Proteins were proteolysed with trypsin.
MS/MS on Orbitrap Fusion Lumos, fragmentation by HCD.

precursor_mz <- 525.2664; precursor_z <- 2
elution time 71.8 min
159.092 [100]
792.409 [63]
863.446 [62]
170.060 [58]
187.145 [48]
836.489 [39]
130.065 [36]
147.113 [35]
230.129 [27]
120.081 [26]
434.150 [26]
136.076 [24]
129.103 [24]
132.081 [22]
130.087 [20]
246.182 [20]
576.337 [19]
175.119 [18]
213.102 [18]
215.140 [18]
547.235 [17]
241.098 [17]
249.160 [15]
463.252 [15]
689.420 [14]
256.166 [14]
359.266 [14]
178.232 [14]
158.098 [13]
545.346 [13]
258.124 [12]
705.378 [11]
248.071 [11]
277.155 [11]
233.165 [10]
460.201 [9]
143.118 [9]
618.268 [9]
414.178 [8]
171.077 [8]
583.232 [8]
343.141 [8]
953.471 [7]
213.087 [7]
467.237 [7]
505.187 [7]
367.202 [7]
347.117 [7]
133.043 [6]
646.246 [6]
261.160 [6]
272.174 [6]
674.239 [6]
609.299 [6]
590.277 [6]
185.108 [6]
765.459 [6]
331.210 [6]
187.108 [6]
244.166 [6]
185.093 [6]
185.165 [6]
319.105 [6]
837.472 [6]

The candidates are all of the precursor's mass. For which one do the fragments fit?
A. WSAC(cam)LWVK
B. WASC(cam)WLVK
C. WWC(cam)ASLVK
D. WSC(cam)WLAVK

B, i.e. WASC(cam)WLVK. Number of matched b and y ions: 7 for A, 9 for B, 4 for C and 4 for D.

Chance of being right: 99%
Peak labels:
mz,ion
129.103,y1-18
130.087,y1-17
133.043,immonium C(cam)
147.113,y1
159.092,immonium W
230.129,a2
246.182,y2
258.124,b2
319.105,int ASC(cam)
359.266,y3
434.150,int SC(cam)W
460.201,int C(cam)WL
505.187,b4
545.346,y4
547.235,int SC(cam)WL
705.378,y5
792.409,y6
863.446,y7
Probably mixed in: TLFLLGTASK (2+, m/z 525.81): b2 215.140, y5 463.252, y6 576.337, y7 689.420, y8 836.489